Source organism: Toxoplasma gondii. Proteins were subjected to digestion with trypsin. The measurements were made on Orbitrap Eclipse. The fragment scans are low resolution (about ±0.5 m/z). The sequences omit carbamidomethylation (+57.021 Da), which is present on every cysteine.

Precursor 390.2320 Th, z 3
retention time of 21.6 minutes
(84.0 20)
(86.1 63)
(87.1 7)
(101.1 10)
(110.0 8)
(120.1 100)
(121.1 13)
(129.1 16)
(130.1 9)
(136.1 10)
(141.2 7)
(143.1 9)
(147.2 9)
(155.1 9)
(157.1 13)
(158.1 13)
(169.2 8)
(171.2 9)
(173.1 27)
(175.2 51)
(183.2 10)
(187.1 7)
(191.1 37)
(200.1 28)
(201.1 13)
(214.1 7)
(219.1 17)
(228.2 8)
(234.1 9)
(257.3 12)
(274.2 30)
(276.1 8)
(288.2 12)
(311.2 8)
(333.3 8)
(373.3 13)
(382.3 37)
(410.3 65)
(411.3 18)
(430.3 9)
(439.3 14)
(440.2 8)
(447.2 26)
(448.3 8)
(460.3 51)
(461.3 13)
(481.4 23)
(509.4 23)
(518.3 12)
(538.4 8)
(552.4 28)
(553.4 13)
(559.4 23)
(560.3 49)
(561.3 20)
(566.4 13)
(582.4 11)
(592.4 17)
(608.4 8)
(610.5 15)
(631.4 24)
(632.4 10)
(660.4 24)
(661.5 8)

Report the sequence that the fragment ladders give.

With m/z 390.2320 and charge 3+, the precursor has a neutral mass of 1167.674 Da.

y series, read from the C-terminus, starting from water plus a proton (19.018):
y1 175.2: +156.2 = R
y2 274.2: +99.0 = V
y 460.3: +186.1 = a gap consistent with W, or A + D, or E + G, or S + V
y 559.4: +99.1 = V
y 660.4: +101.0 = T
From the last y ion to the whole peptide (MH+): 508.3 = a gap, not read here

b fragments, read from the N-terminus, starting with one proton (1.007):
b2 214.1: +213.1 = a gap consistent with G + R, or N + V
b3 311.2: +97.1 = P
b4 410.3: +99.1 = V
b5 509.4: +99.1 = V
b6 610.5: +101.1 = T

The steps fix <213.1>PVVTV<186.1>VR, where a mass stands for residues that they leave open.

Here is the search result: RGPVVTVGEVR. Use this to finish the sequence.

Gap 213.1 -> RG (213.123)
Gap 186.1 -> GE (186.064)
Its calculated mass is 1167.672 Da, and the precursor gives 1167.674.

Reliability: very strong, 99%
Peak identities: y1-H2O = 157.1 | y1-NH3 = 158.1 | y1 = 175.2 | b2 = 214.1 | y2 = 274.2 | b3 = 311.2 | a4 = 382.3 | b4 = 410.3 | b4 M+1 = 411.3 | y4 = 460.3 | y4 M+1 = 461.3 | b5 = 509.4 | y5 = 559.4 | b6-H2O = 592.4 | b6 = 610.5 | y6 = 660.4 | y6 M+1 = 661.5